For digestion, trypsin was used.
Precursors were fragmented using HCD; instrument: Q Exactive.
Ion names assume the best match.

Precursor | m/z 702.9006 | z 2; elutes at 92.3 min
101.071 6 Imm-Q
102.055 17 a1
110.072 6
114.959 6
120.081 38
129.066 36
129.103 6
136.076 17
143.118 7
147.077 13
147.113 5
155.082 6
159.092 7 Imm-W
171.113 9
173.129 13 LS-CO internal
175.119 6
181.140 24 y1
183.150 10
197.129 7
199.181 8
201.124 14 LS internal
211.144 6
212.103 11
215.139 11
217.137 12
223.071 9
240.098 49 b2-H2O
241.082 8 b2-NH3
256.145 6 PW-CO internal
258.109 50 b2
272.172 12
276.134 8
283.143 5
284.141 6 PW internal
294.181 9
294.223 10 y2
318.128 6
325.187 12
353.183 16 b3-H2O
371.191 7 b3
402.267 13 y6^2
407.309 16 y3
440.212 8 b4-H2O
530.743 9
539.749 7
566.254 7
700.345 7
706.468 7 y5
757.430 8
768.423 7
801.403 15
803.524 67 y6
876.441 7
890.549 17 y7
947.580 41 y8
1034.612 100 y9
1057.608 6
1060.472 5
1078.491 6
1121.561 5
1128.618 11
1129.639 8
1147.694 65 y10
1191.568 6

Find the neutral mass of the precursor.
Evaluating 2 × (m/z − 1.00728) gives 1403.787 Da.

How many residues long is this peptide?
A total of 12 residues.

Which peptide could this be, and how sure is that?
* EQLSGSPWILLR[+6.0201] (confidence 99%)

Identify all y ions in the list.
y1, y2, y3, y5, y6, y7, y8, y9 and y10.

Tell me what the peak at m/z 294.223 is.
m/z 294.223 corresponds to y2, i.e. the last 2 residues (LR), charge 1+.